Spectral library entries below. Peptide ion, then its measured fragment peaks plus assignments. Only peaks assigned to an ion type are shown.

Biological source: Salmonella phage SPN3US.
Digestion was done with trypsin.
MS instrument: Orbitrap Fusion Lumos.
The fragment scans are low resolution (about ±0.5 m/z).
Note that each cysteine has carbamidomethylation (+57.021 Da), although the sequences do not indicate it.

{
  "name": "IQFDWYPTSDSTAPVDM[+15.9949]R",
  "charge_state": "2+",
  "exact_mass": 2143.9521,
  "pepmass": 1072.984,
  "ms2": [
  {"mz": 158.99, "int": 48, "annotation": "Imm-W"},
  {"mz": 175.03, "int": 35, "annotation": "y1"},
  {"mz": 225.20, "int": 26, "annotation": "b2-NH3"},
  {"mz": 242.03, "int": 100, "annotation": "b2"},
  {"mz": 322.09, "int": 84, "annotation": "y2"},
  {"mz": 504.19, "int": 30, "annotation": "b4"},
  {"mz": 633.31, "int": 62, "annotation": "y5"},
  {"mz": 690.30, "int": 24, "annotation": "b5"},
  {"mz": 704.33, "int": 25, "annotation": "y6"},
  {"mz": 853.45, "int": 28, "annotation": "b6"},
  {"mz": 892.26, "int": 31, "annotation": "y8"},
  {"mz": 1292.48, "int": 71, "annotation": "y12"}
]
}
Chance of being right: 99%

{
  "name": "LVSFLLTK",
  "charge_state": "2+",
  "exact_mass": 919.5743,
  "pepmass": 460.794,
  "ms2": [
  {"mz": 120.14, "int": 10, "annotation": "Imm-F"},
  {"mz": 147.12, "int": 11, "annotation": "y1"},
  {"mz": 185.21, "int": 100, "annotation": "a2"},
  {"mz": 213.20, "int": 21, "annotation": "b2"},
  {"mz": 248.17, "int": 25, "annotation": "y2"},
  {"mz": 300.16, "int": 8, "annotation": "b3"},
  {"mz": 361.25, "int": 20, "annotation": "y3"},
  {"mz": 474.28, "int": 13, "annotation": "y4"},
  {"mz": 560.33, "int": 12, "annotation": "b5"},
  {"mz": 621.36, "int": 7, "annotation": "y5"},
  {"mz": 690.41, "int": 6, "annotation": "y6-H2O"},
  {"mz": 708.37, "int": 82, "annotation": "y6"},
  {"mz": 807.46, "int": 16, "annotation": "y7"}
]
}
Chance of being right: 99%